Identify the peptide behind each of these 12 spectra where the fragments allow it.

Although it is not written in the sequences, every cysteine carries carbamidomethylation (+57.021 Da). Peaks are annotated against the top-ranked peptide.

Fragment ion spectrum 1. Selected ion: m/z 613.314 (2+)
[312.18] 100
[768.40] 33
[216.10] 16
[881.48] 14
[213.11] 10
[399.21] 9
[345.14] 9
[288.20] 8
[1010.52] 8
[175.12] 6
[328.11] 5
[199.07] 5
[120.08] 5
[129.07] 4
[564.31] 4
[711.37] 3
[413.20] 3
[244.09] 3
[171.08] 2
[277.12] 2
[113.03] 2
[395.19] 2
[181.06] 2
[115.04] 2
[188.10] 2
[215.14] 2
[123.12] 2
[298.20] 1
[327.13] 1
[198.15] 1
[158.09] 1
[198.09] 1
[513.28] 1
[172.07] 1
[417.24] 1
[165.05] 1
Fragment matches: no assignments
Best match: no peptide assigned
Measured neutral mass: 1224.613 Da

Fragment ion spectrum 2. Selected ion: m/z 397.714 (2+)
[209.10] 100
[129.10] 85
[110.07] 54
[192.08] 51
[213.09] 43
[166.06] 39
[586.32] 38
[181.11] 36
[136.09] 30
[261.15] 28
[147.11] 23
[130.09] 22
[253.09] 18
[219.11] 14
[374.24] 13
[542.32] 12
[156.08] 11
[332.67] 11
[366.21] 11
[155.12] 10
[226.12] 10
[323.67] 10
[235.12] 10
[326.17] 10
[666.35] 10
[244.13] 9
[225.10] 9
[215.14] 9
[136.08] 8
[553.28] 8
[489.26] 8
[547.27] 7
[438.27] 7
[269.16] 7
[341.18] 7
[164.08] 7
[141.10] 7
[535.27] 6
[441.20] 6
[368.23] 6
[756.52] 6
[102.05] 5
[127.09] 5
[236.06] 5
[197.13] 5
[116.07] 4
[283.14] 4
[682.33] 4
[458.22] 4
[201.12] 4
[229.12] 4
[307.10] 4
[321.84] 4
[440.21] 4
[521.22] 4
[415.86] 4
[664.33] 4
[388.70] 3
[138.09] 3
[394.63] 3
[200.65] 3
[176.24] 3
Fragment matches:
m/z 147.11: y1
m/z 261.15: y2
m/z 374.24: y3
m/z 586.32: y5
m/z 209.10: b2
m/z 129.10: y1-18
m/z 130.09: y1-17
m/z 244.13: y2-17
m/z 181.11: a2
m/z 388.70: precursor-18^2
m/z 326.17: int PDI
m/z 440.21: int PDIN
m/z 110.07: imm(H)
Best match: AHPDINK, probability 80%; something else, probability 20%
Measured neutral mass: 793.413 Da

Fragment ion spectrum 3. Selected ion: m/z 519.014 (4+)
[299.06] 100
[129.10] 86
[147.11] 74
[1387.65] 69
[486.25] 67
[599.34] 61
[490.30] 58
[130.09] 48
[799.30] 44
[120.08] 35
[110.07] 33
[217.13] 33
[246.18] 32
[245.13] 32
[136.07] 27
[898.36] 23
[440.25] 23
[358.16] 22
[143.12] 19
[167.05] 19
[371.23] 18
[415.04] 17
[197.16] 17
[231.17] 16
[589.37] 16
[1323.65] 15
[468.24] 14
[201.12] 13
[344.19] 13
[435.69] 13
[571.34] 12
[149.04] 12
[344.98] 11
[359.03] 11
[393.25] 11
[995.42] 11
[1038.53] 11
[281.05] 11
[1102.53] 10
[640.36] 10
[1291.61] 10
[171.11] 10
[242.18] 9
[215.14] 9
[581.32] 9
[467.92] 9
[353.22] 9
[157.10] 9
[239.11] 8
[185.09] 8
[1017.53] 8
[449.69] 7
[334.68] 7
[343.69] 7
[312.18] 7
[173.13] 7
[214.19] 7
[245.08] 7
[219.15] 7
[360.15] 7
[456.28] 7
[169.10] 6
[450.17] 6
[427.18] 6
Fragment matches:
m/z 147.11: y1
m/z 245.08: b2
m/z 358.16: b3
m/z 486.25: b4
m/z 343.69: b6^2
m/z 129.10: y1-18
m/z 130.09: y1-17
m/z 468.24: b4-18
m/z 334.68: b6-18^2
m/z 353.22: int ELK-18
m/z 371.23: int ELK
Best match: DELKTVTNSSSSALPSPDPK, probability 35%; something else, probability 65%
Measured neutral mass: 2072.027 Da

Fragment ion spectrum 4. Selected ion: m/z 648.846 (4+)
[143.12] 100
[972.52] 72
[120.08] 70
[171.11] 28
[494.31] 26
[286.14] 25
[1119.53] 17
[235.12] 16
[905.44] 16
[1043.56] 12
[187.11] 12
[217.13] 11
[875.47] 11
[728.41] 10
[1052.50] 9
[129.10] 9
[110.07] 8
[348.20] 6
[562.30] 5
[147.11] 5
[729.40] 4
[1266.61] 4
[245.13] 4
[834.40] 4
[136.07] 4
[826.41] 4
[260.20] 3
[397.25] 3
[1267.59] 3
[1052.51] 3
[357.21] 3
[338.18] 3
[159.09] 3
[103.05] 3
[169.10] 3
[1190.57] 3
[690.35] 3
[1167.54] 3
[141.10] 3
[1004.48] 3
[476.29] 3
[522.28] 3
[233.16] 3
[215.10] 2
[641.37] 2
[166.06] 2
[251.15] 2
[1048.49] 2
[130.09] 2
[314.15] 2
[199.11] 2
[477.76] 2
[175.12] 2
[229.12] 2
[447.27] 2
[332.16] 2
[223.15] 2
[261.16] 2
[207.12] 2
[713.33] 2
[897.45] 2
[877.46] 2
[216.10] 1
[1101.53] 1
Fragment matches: no assignments
Best match: unknown
Measured neutral mass: 2591.355 Da

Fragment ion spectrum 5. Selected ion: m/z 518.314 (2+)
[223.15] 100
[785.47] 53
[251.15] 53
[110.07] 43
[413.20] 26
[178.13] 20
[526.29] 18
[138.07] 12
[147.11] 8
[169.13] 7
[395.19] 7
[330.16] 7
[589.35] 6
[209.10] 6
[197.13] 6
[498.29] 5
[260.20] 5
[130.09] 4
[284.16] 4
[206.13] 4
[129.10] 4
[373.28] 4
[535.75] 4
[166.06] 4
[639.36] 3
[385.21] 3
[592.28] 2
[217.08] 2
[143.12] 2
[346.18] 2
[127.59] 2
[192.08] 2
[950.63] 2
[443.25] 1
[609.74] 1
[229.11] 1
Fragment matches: no assignments
Best match: none found
Measured neutral mass: 1034.613 Da

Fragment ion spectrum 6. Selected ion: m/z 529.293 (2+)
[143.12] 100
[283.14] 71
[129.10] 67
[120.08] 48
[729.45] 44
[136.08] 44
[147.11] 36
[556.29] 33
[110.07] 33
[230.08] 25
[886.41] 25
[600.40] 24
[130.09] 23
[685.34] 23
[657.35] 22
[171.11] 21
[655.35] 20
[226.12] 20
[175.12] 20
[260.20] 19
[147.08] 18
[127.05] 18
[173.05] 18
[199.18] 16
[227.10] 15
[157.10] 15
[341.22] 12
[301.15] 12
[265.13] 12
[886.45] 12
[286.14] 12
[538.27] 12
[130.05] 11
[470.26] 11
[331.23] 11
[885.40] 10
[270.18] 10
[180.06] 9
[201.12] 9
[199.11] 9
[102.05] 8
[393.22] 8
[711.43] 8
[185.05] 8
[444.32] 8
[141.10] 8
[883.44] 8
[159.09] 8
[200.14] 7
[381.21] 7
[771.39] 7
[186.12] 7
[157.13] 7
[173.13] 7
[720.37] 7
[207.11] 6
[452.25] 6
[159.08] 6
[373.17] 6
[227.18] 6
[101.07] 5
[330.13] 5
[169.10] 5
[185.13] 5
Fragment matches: no assignments
Best match: not identified
Measured neutral mass: 1056.571 Da

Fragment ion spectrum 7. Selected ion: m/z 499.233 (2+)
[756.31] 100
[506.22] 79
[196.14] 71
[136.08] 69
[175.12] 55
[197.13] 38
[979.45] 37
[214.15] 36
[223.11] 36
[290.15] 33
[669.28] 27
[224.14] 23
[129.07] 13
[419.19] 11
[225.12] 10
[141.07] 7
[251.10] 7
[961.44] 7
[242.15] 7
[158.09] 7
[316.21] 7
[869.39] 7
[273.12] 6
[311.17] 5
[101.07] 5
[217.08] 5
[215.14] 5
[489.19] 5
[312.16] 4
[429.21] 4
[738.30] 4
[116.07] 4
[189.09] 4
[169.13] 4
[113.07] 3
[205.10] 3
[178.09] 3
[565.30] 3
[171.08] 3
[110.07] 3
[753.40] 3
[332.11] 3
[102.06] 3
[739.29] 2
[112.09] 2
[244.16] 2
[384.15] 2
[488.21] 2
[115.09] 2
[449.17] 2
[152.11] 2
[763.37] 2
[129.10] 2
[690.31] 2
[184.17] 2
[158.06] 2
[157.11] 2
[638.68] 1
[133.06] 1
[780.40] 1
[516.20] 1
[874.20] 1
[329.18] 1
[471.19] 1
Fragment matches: no assignments
Best match: no confident match
Measured neutral mass: 996.451 Da

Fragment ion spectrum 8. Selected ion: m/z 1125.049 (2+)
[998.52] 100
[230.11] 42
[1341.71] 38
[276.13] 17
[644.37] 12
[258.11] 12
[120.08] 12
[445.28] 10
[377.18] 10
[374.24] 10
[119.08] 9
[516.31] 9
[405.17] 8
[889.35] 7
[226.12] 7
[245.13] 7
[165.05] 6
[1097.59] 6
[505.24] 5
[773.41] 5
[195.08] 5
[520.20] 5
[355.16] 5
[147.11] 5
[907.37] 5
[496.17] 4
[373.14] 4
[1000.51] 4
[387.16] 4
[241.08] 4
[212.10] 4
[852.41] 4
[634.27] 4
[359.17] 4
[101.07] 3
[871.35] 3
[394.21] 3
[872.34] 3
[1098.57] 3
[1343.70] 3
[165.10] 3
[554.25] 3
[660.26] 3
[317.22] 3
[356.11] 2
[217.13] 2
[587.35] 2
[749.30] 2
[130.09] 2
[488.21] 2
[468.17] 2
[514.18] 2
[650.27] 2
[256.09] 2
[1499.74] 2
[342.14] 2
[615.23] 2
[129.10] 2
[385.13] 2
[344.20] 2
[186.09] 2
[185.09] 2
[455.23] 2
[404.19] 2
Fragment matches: no assignments
Best match: unknown
Measured neutral mass: 2248.083 Da

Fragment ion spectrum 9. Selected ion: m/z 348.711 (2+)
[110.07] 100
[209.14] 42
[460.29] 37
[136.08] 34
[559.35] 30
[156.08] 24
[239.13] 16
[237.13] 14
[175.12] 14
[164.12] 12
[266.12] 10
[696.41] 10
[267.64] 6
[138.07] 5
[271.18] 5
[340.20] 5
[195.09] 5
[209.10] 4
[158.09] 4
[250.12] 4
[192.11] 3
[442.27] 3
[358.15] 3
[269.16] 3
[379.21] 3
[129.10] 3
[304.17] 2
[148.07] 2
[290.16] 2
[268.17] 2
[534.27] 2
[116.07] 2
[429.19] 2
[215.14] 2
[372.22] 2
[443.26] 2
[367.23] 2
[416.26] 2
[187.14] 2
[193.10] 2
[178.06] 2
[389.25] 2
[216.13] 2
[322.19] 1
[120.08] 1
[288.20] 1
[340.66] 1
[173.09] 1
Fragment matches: no assignments
Best match: no confident match
Measured neutral mass: 695.407 Da

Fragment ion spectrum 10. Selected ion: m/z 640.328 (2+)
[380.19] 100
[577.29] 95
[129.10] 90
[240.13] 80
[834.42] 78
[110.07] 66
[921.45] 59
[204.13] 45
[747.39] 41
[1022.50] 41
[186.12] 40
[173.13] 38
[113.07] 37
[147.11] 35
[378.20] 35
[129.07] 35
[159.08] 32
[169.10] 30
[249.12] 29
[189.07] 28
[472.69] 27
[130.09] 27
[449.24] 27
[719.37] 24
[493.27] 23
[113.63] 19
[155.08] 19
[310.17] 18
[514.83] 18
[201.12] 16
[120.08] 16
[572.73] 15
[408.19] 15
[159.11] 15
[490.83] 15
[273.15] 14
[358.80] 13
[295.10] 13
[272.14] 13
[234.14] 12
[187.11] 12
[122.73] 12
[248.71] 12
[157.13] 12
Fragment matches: no assignments
Best match: no reliable match
Measured neutral mass: 1278.641 Da

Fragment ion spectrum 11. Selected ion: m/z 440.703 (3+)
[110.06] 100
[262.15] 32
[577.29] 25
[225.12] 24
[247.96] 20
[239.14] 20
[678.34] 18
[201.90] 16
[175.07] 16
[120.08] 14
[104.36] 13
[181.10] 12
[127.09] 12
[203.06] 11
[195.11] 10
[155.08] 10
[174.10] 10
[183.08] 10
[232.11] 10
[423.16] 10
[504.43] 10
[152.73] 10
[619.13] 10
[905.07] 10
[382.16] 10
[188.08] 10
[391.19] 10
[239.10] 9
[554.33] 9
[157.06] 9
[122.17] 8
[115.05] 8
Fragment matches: no assignments
Best match: no peptide assigned
Measured neutral mass: 1319.087 Da

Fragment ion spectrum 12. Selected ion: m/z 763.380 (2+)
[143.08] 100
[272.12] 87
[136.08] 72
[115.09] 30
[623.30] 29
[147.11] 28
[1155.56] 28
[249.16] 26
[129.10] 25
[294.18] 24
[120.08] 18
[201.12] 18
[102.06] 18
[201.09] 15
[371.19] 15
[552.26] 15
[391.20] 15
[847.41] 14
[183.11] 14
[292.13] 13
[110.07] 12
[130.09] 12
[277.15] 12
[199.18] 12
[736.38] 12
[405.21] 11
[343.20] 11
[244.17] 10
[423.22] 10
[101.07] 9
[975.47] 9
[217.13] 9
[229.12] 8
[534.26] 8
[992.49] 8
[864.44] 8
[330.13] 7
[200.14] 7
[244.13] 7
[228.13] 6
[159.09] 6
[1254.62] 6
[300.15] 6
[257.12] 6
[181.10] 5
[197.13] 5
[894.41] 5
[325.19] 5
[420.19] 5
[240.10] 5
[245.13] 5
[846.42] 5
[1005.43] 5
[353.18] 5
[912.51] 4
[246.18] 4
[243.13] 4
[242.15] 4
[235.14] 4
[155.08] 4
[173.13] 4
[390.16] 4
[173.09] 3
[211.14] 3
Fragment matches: no assignments
Best match: unidentified
Measured neutral mass: 1524.745 Da

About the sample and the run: The biological source of the sample is Saccharomycopsis capsularis. The study asks whether the conserved tRNA-Leu(CAG) gene of Saccharomycopsis yeasts causes CUG codons to be read as leucine as well as serine, particularly in meiosis and sporulation genes. This dataset holds shotgun proteomics of sporulating Saccharomycopsis capsularis strain CBS 5064 cultures, searched for CUG-site amino acid identity. The protein sample was treated with trypsin for digestion. The spectra were recorded on Q Exactive. The peak lists were processed by MaxQuant, which moves fragments of known charge to their 1+ m/z.